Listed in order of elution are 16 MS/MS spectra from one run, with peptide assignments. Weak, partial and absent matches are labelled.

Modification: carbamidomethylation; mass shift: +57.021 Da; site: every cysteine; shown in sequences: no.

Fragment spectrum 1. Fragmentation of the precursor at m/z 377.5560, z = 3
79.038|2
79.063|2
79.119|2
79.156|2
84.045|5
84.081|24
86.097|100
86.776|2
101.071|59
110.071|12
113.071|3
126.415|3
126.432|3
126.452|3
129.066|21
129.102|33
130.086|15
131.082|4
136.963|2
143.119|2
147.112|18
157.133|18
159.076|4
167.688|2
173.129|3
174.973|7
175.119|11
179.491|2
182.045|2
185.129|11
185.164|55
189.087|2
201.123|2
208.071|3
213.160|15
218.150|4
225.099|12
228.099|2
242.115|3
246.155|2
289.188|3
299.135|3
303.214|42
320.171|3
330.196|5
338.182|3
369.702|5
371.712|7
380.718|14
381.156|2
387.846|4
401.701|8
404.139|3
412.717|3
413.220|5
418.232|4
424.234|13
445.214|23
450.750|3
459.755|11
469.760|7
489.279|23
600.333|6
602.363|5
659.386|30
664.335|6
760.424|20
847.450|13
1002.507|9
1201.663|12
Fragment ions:
86.10 L/I immonium
185.16 a2
303.21 y2
659.39 y6
84.08 K-NH3 immonium
489.28 y4
157.13 int. LA-CO
213.16 b2
380.72 y7++
424.23 y8++
175.12 y1
185.13 int. LA
459.76 y9++
371.71 y7-H2O++
330.20 y6++
602.36 y5
159.08 int. AS
131.08 int. AS-CO
450.75 y9-H2O++
189.09 int. ST
Candidates:
1. VLASTGLADKR	99%
Chemical formula: C48H87N15O16; Precursor mass error: +0.6 ppm; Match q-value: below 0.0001; From protein: rRNA adenine N(6)-methyltransferase (SMACR_05510, A0A8S8ZW61); Taxon: Sordaria macrospora; Precursor neutral mass: 1129.646 Da

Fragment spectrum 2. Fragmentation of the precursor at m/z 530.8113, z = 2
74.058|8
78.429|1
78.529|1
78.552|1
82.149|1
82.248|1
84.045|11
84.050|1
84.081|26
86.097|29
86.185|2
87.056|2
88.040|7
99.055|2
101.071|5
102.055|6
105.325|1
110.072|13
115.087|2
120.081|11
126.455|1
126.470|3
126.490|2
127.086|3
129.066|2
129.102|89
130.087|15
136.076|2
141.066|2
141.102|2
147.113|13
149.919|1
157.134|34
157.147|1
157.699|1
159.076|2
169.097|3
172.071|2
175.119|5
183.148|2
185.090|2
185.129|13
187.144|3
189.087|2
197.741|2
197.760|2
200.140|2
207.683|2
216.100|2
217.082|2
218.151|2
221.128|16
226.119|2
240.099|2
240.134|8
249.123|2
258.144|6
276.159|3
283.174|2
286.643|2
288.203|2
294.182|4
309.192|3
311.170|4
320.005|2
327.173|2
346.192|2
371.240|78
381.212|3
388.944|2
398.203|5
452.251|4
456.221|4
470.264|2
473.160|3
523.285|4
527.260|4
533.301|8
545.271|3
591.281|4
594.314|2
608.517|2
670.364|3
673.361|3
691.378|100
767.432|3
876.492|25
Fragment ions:
691.38 y7
129.10 y1-H2O
157.13 a2
86.10 L/I immonium
84.08 K-NH3 immonium
876.49 y9
130.09 y1-NH3
147.11 y1
185.13 b2
120.08 F immonium
240.13 int. PAA
398.20 int. PAAAS
523.29 y5
311.17 int. PAAA
452.25 y4
294.18 y2
381.21 y3
545.27 int. PAAASF
673.36 y7-H2O
767.43 b9
346.19 y7++
594.31 y6
283.17 int. GKP
Candidates:
1. ALGKPAAASFK	99%
Chemical formula: C49H81N13O13; Precursor mass error: +0.3 ppm; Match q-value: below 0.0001; From protein: MGS-like domain-containing protein (SMACR_05730, A0A8S8ZBR0); Taxon: Sordaria macrospora; Precursor neutral mass: 1059.608 Da

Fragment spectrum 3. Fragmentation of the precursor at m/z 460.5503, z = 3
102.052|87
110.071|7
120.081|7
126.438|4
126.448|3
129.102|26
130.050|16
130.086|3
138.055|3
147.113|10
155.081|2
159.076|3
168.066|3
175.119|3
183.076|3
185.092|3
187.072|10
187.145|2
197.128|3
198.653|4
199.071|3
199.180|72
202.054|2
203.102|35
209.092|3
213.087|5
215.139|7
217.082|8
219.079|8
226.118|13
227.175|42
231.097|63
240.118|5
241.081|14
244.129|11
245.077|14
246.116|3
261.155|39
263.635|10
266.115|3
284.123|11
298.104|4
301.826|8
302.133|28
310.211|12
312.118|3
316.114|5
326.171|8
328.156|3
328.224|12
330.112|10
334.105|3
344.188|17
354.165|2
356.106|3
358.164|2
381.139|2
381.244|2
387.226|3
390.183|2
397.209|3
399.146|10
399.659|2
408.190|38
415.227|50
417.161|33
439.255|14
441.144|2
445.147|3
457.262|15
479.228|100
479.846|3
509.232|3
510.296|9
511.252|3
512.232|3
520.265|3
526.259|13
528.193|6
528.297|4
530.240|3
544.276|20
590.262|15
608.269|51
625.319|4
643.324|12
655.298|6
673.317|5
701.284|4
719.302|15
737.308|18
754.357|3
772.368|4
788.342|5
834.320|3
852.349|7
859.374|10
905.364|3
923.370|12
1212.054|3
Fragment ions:
479.23 y4
199.18 a2
231.10 int. TE
608.27 y5
415.23 y4-CH4SO
227.18 b2
261.16 y2
408.19 y3
203.10 int. TE-CO
417.16 int. TEAD
302.13 int. TEA
129.10 y1-H2O
737.31 y6
719.30 y6-H2O
457.26 b4
590.26 y5-H2O
245.08 int. DE
439.26 b4-H2O
328.22 b3
923.37 y8
310.21 b3-H2O
643.32 b6
284.12 int. TEA-H2O
244.13 y2-NH3
147.11 y1
859.37 y8-CH4SO
187.07 int. AD
510.30 b5-H2O
217.08 int. DE-CO
219.08 int. AM[Oxidation]
215.14 int. IT
852.35 y7
316.11 int. EAD
673.32 y6-CH4SO
213.09 int. TE-H2O
788.34 y7-CH4SO
240.12 y4++
625.32 b6-H2O
298.10 int. EAD-H2O
528.30 b5
772.37 b7
834.32 y7-H2O
905.36 y8-H2O
159.08 int. AD-CO
754.36 b7-H2O
197.13 int. IT-H2O
130.09 y1-NH3
187.15 int. IT-CO
Candidates:
1. IITEADEEAM[Oxidation]NK	99%
Chemical formula: C56H94N14O24S; Precursor mass error: +0.3 ppm; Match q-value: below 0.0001; From protein: Elongation factor 3 (SMACR_03040, A0A8S8ZNZ7); Taxon: Sordaria macrospora; Precursor neutral mass: 1378.629 Da

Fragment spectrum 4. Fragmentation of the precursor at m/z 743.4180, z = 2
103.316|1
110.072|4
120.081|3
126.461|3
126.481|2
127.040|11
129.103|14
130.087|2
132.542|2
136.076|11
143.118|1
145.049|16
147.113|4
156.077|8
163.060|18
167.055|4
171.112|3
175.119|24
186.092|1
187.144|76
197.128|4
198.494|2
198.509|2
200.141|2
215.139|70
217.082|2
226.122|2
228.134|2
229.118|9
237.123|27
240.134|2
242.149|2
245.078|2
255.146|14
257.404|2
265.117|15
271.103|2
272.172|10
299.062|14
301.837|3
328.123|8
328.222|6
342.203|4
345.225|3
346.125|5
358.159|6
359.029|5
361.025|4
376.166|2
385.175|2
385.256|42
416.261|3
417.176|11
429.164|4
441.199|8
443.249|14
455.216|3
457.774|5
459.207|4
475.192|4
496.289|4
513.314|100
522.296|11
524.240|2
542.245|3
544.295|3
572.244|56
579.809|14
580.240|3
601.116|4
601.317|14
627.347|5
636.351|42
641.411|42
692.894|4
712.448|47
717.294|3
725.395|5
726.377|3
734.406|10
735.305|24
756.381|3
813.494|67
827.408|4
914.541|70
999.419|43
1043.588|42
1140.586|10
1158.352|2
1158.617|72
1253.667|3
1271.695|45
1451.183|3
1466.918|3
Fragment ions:
513.31 y5
187.14 a2
1158.62 y11
914.54 y9
215.14 b2
813.49 y8
712.45 y7
1271.70 y12
636.35 y12++
1043.59 y10
641.41 y6
175.12 y1
579.81 y11++
443.25 b4
522.30 y10++
734.41 precursor-H2O++
229.12 int. LD
358.16 int. LDE
328.22 b3
346.13 int. DET
627.35 y12-H2O++
457.77 y9++
459.21 int. LDET
197.13 b2-H2O
496.29 y5-NH3
342.20 int. LLD
692.89 y13++
827.41 b8-H2O
345.23 y3
756.38 b7-H2O
171.11 int. AV
416.26 y4
240.13 int. PAA
217.08 int. DE-CO
245.08 int. DE
200.14 int. AK
242.15 int. AAV
143.12 int. AV-CO
Candidates:
1. TLLDETTAKPAAVR	99%
Chemical formula: C64H112N18O22; Precursor mass error: +1.1 ppm; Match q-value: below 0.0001; From protein: Ras-GAP domain-containing protein (SMACR_02368, A0A8S8ZSU8); Taxon: Sordaria macrospora; Precursor neutral mass: 1484.821 Da

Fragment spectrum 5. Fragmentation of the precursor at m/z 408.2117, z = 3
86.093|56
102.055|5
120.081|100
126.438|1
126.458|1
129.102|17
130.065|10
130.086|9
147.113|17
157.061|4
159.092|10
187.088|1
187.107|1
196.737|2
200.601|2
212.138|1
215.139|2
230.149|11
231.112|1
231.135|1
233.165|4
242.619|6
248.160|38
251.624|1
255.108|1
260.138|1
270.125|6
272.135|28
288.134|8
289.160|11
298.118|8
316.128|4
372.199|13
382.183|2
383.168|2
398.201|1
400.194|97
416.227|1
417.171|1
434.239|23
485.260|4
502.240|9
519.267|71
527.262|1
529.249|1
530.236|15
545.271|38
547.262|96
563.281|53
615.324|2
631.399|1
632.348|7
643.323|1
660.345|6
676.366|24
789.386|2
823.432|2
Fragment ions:
120.08 F immonium
400.19 b3
547.26 b4
519.27 a4
563.28 y4
545.27 y4-H2O
248.16 y2
272.14 b2
676.37 y5
434.24 y3
147.11 y1
129.10 y1-H2O
530.24 b4-NH3
372.20 a3
230.15 y2-H2O
159.09 W immonium
130.09 y1-NH3
288.13 int. WT
298.12 int. EW-H2O
632.35 a5
270.13 int. WT-H2O
660.35 b5
102.06 E immonium
316.13 int. EW
383.17 b3-NH3
823.43 y6
789.39 b6
382.18 b3-H2O
200.60 b3++
643.32 b5-NH3
260.14 int. WT-CO
255.11 b2-NH3
231.14 y2-NH3
529.25 b4-H2O
416.23 y3-H2O
Candidates:
1. RDQFIEWTK	99%
Chemical formula: C56H83N15O16; Precursor mass error: -0.8 ppm; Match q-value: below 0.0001; From protein: IMP-specific 5'-nucleotidase 1 (SMACR_05391, A0A8S8ZNF0); Taxon: Sordaria macrospora; Precursor neutral mass: 1221.613 Da

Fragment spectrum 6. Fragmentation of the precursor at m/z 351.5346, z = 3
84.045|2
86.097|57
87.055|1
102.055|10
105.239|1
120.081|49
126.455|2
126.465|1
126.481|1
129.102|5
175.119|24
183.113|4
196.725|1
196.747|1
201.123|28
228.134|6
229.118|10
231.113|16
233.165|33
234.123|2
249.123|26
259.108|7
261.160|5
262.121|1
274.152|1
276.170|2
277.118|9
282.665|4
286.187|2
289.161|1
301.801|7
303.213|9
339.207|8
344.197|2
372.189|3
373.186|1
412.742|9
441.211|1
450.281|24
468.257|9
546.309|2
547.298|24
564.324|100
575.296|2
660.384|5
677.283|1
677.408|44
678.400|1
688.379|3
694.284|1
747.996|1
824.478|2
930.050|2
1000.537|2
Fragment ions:
564.32 y4
86.10 L/I immonium
120.08 F immonium
677.41 y5
233.17 int. FI-CO
201.12 a2
249.12 int. EF-CO
175.12 y1
450.28 y3
547.30 y4-NH3
102.06 E immonium
229.12 b2
277.12 int. EF
412.74 y6++
468.26 y7-H2O++
303.21 y2
339.21 y5++
259.11 int. EF-H2O
228.13 int. IN
660.38 y5-NH3
261.16 int. FI
282.67 y4++
84.05 E-H2O immonium
286.19 y2-NH3
234.12 int. NF-CO
824.48 y6
276.17 int. FK
262.12 int. NF
87.06 N immonium
274.15 y4-NH3++
Candidates:
1. VEFINFKR	99%
Chemical formula: C50H77N13O12; Precursor mass error: +0.5 ppm; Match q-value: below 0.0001; From protein: HECT-type E3 ubiquitin transferase (SMACR_06263, A0A8S8ZDN5); Taxon: Sordaria macrospora; Precursor neutral mass: 1051.582 Da

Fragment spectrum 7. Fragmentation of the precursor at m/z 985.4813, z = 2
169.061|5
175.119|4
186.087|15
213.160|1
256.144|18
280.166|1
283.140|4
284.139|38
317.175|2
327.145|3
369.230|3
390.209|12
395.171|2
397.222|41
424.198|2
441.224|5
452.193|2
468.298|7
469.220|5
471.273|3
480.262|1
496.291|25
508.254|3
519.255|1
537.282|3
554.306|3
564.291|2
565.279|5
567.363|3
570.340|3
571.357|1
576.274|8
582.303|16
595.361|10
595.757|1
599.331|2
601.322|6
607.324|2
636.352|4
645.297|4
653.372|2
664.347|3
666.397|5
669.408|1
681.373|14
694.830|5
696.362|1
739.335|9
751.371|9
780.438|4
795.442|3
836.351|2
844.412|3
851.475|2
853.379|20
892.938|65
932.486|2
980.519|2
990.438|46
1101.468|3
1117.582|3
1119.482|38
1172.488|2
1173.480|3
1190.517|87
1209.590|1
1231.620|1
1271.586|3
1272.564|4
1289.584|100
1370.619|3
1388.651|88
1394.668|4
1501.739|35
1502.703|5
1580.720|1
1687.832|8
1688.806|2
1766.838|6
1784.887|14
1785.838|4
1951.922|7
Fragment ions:
1289.58 y12
1388.65 y13
1190.52 y11
892.94 y16++
990.44 y9
397.22 int. PWL
284.14 int. PW
1119.48 y10
1501.74 y14
496.29 int. PWLV
853.38 y8
256.14 int. PW-CO
582.30 b5
186.09 b2
681.37 b6
390.21 y4
595.36 int. PWLVV
751.37 y14++
739.34 y7
1687.83 y15
576.27 y6
469.22 b4
694.83 y13++
169.06 b2-NH3
441.22 a4
565.28 b5-NH3
666.40 int. PWLVVA
283.14 b3
780.44 b7
645.30 y12++
175.12 y1
1272.56 y12-NH3
554.31 a5
1101.47 y10-H2O
1271.59 y12-H2O
844.41 y15++
1117.58 b10
664.35 b6-NH3
1173.48 y11-NH3
851.48 b8
653.37 a6
836.35 y8-NH3
980.52 b9
564.29 b5-H2O
452.19 b4-NH3
213.16 int. LV
519.26 y5
595.76 y11++
1231.62 b11
Candidates:
1. GQPWLVVAEHNYGEGSAR	99%
Chemical formula: C87H128N26O27; Precursor mass error: +1.9 ppm; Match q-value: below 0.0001; From protein: Aconitate hydratase, mitochondrial (SMACR_05601, A0A8S8ZDA9); Taxon: Sordaria macrospora; Precursor neutral mass: 1968.948 Da

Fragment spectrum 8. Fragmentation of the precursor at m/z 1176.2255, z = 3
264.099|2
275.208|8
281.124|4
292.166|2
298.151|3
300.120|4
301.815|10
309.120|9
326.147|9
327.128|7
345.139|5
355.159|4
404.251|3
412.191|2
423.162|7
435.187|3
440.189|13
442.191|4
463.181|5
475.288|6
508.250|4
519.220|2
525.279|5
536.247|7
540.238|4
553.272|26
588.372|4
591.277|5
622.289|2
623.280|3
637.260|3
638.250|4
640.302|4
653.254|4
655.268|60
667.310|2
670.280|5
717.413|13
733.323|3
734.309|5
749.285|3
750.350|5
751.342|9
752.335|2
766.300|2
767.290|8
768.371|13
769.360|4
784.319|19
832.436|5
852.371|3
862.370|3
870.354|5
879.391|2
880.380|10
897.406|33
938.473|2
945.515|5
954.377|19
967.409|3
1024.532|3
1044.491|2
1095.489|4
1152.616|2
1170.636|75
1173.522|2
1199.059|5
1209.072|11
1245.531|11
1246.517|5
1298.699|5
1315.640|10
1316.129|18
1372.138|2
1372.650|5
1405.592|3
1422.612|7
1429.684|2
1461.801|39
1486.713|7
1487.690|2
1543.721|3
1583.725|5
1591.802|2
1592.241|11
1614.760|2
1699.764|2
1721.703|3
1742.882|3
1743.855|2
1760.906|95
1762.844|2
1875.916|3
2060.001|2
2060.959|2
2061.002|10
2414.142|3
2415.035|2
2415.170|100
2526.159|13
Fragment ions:
2415.17 y22
1760.91 y15
1170.64 y10
1461.80 y12
897.41 b8
553.27 int. PNNNI
784.32 b7
440.19 int. NPNN
717.41 y6
880.38 b8-NH3
2061.00 y18
1315.64 y24++
326.15 int. NPN
767.29 b7-NH3
275.21 y2
327.13 b3-H2O
475.29 y4
591.28 int. PSDYK
945.52 y8
670.28 b6
463.18 int. PSDY
345.14 b3
832.44 y7
588.37 y5
300.12 int. DPS
540.24 int. PGAEGQ
442.19 b4
355.16 int. PGAE
653.25 b6-NH3
640.30 int. PNNNIS
1742.88 y15-H2O
967.41 b9-NH3
404.25 y3
1875.92 y16
879.39 b8-H2O
1152.62 y10-H2O
938.47 y16++
292.17 int. YK
766.30 b7-H2O
1743.86 y15-NH3
Candidates:
1. [Acetyl]-STNPNNNISQPGAEGQDPSDYKPQLDEIAEKK	99%
Chemical formula: C148H232N42O58; Precursor mass error: +1.4 ppm; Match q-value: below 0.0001; From protein: Uncharacterized protein (SMACR_02627, A0A8S9A701); Taxon: Sordaria macrospora; Precursor neutral mass: 3525.655 Da

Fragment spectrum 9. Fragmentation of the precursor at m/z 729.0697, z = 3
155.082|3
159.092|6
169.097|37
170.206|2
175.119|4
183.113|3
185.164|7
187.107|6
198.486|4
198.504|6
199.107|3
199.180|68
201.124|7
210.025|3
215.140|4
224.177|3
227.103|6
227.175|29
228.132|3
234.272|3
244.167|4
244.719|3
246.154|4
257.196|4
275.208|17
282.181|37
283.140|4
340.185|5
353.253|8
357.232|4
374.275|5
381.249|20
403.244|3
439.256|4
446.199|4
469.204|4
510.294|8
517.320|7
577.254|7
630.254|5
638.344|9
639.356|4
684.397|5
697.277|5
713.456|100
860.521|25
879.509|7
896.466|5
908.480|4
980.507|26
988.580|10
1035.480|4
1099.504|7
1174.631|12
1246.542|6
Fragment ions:
713.46 y6
199.18 a2
282.18 int. LPA
169.10 int. PA
227.18 b2
860.52 y7
381.25 int. PALV
275.21 y2
1174.63 y10
988.58 y8
510.29 int. PALVE
227.10 int. PE
340.19 int. PEL
374.28 y3
439.26 int. PELV
357.23 y6++
257.20 y2-H2O
199.11 int. PE-CO
Candidates:
1. ILPALVEQM[Oxidation]GEQFPELVKK	90%
Chemical formula: C100H165N23O29S; Precursor mass error: +0.4 ppm; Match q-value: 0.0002; From protein: Alanine--tRNA ligase (ALA1, A0A8S8ZG11); Taxon: Sordaria macrospora; Precursor neutral mass: 2184.187 Da

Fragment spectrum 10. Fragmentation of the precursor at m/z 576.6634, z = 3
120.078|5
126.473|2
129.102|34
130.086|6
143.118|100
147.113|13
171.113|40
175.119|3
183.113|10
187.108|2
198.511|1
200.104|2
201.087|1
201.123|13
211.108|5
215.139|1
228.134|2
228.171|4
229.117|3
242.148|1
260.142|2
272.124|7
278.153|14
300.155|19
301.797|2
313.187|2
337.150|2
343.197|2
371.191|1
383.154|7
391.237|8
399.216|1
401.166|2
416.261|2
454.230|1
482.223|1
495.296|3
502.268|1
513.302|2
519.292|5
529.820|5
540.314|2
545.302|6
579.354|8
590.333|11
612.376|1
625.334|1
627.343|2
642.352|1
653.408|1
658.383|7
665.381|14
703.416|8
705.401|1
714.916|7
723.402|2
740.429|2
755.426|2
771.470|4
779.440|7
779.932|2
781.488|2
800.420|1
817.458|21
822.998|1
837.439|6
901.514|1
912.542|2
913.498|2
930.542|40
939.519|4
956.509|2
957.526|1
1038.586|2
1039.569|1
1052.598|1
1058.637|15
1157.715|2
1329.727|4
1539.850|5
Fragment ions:
143.12 a2
171.11 b2
930.54 y8
129.10 y1-H2O
817.46 y7
300.16 b3
1058.64 y9
665.38 y12++
278.15 y2
147.11 y1
201.12 int. EV-CO
590.33 y5
391.24 y3
579.35 y10++
703.42 y6
272.12 int. VGD
779.44 y14++
714.92 y13++
130.09 y1-NH3
211.11 int. EV-H2O
519.29 y4
529.82 y9++
1539.85 y14-H2O
228.17 int. VK
229.12 int. EV
401.17 int. EVGD
200.10 int. AQ
228.13 int. LN
343.20 int. DVK
1157.72 y10
313.19 int. LAQ
260.14 y2-H2O
371.19 int. VGDV
502.27 y4-NH3
242.15 int. QL
Candidates:
1. GIEVGDVKLNLAQLMK	99%
Chemical formula: C76H134N20O23S; Precursor mass error: +1.9 ppm; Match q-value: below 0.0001; From protein: Dihydrolipoyl dehydrogenase (SMACR_08297, A0A8S8ZJB7); Taxon: Sordaria macrospora; Precursor neutral mass: 1726.968 Da
Likely interfering peptide: SDKPLTIAEILELQR (3+, m/z 576.00): y1 175.12, y3 416.26, y4 545.30, y5 658.38, b7 755.43, y6 771.47

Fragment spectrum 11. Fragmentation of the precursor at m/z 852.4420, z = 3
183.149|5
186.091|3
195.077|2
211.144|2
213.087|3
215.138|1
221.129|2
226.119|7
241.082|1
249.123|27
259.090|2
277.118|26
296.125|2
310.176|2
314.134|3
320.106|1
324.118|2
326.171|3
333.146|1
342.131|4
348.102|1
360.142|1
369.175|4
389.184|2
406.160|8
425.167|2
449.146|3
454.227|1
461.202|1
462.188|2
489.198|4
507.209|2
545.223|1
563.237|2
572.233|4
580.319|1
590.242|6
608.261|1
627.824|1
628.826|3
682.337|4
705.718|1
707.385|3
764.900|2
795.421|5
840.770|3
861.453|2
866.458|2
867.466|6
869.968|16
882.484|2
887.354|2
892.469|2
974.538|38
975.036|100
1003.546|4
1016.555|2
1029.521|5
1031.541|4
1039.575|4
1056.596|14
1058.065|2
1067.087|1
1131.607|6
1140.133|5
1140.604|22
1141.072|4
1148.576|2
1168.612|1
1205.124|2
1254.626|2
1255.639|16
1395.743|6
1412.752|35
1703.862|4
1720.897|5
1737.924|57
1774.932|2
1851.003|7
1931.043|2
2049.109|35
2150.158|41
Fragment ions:
1737.92 y14
2150.16 y18
974.54 y16++
1412.75 y11
2049.11 y17
249.12 a2
277.12 b2
1056.60 y8
406.16 b3
1851.00 y15
1131.61 y19-NH3++
1395.74 y11-NH3
590.24 b5-H2O
1720.90 y14-NH3
183.15 int. PI-CO
489.20 b4-H2O
1039.58 y8-NH3
342.13 int. EET-H2O
682.34 int. PIDQVE
326.17 int. PID
1931.04 y16-NH3
211.14 int. PI
259.09 int. EE
507.21 b4
1016.56 y17-NH3++
454.23 int. PIDQ
360.14 int. EET
241.08 int. EE-H2O
608.26 b5
1067.09 y18-NH3++
1168.61 y9-NH3
Candidates:
1. FEETTPIPIDQVEPWTEIVRR	90%
Chemical formula: C116H179N29O36; Precursor mass error: -1.0 ppm; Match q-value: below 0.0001; From protein: Glutamate synthase [NADH] (SMACR_02431, A0A8S8ZNE8); Taxon: Sordaria macrospora; Precursor neutral mass: 2554.304 Da

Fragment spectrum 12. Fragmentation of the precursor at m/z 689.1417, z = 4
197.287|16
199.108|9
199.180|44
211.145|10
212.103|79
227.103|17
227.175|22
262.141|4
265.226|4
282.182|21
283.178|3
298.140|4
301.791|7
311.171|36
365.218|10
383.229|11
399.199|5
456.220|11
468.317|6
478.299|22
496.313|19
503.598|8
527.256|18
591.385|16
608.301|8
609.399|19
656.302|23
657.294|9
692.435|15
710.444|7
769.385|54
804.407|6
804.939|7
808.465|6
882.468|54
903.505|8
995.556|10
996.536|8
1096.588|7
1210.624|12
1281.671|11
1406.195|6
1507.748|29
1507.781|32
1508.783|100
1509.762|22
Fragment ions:
212.10 int. PN
882.47 y8
769.39 y7
199.18 a2
311.17 int. PNV
1507.78 y14
656.30 y6
227.18 b2
282.18 int. PLA
609.40 b6
496.31 int. PLATI
527.26 y5
227.10 int. PE
591.39 b6-H2O
1210.62 y11
456.22 y4
1281.67 y12
383.23 int. PLAT
995.56 y9
211.15 int. LP
199.11 int. TP
608.30 int. PNVPEA
1096.59 y10
399.20 y3
262.14 y2
298.14 int. PEA
Candidates:
1. LLPLATILTPNVPEANTLLLEAGHDK	99%
Chemical formula: C125H209N31O38; Precursor mass error: +0.1 ppm; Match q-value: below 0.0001; From protein: Uncharacterized protein (SMACR_02123, A0A8S8ZW68); Taxon: Sordaria macrospora; Precursor neutral mass: 2752.538 Da

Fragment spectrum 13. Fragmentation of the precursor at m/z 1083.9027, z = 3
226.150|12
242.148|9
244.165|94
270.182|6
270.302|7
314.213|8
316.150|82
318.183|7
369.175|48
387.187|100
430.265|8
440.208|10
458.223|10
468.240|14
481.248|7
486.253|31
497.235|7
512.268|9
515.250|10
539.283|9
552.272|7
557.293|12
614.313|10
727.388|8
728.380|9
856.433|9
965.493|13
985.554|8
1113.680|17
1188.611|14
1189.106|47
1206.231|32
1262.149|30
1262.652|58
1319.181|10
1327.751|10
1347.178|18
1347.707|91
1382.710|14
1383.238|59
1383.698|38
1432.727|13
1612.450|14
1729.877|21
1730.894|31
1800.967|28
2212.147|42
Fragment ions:
387.19 b4
244.17 y2
316.15 b3
1262.65 y23++ M+1
369.18 b4-H2O
486.25 b5
1262.15 y23++
1800.97 y17
1113.68 y10
1382.71 y26++
1188.61 y22++
468.24 b5-H2O
1432.73 b14-NH3
557.29 b6
458.22 int. DVDK
614.31 b7
242.15 int. AVA
539.28 b6-H2O
430.27 y4
727.39 b8
318.18 int. GLF
270.18 int. VAV
Candidates:
1. SEVAVAGLFYGQVQASAEDVDKLSELLSVPK	90%
Chemical formula: C145H233N35O49; Precursor mass error: +1.4 ppm; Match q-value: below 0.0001; From protein: Cyanate hydratase (cyn1, A0A8S9A359); Taxon: Sordaria macrospora; Precursor neutral mass: 3248.686 Da

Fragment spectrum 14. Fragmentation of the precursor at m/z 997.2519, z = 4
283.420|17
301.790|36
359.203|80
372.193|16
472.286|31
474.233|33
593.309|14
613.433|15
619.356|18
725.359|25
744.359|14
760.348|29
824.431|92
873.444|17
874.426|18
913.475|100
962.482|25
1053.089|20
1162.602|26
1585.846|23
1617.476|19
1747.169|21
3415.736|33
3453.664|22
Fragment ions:
359.20 y3
472.29 y4
760.35 b7
1162.60 y10
962.48 y8
619.36 y5
873.44 b8
Candidates:
1. IIGDVM[Oxidation]DLPGIGQDEAYNIANHIGTVTSLDDLFLPSR	60%
Precursor neutral mass: 3984.978 Da

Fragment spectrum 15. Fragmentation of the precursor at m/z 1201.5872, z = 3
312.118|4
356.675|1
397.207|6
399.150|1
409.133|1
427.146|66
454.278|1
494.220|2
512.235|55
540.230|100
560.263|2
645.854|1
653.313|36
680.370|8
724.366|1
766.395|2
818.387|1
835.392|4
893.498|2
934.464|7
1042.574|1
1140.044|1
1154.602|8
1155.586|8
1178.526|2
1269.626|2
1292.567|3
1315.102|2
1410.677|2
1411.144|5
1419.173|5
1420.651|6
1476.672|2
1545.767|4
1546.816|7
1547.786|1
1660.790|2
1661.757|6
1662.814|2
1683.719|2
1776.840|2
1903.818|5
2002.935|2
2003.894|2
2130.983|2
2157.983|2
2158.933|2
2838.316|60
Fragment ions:
540.23 b5
427.15 b4
512.24 a5
653.31 b6
1154.60 y10
680.37 y6
397.21 int. PLGE
1419.17 y24++
1545.77 y13
312.12 b3
2002.94 y17
893.50 y8
766.40 b7
1660.79 y14
1269.63 y11
2130.98 y18
1410.68 y24-NH3++
399.15 a4
409.13 b4-H2O
454.28 y4
Candidates:
1. [Gln->pyro-Glu]-QAEDILIPLGEYFQVQDDYLDNFGRPEHIGK	90%
Chemical formula: C164H240N40O52; Precursor mass error: +0.9 ppm; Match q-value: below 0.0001; From protein: Farnesyl diphosphate synthase (SMACR_03244, A0A8S9A2J7); Taxon: Sordaria macrospora; Precursor neutral mass: 3601.740 Da

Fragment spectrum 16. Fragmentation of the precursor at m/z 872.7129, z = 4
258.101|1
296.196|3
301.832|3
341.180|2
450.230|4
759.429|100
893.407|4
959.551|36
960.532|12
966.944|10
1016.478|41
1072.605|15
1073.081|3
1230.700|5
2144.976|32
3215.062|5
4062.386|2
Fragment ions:
759.43 y7
1016.48 b19++
959.55 y9
966.94 b18++
1230.70 y12
893.41 b17++
450.23 y4
Candidates:
1. KADNPACSDADLQRAATFVILSALSIPVISTSR	60%
Precursor neutral mass: 3486.822 Da

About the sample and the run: In terms of species, the sample is from Sordaria macrospora. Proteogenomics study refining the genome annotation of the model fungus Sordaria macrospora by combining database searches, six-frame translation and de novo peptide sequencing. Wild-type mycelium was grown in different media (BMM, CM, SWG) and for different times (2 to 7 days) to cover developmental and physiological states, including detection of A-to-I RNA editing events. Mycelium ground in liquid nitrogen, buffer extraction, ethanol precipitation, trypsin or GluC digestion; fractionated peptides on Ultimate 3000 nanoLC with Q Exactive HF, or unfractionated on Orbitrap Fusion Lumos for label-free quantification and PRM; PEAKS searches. Recorded for this sample: strain: R19027 (wild type); genotype: wild type; genome: PRJNA391581; material: mycelium; time: 7 days; medium: BMM liquid medium; method: trypsin digestion, pH 8. Proteolytic enzyme: trypsin.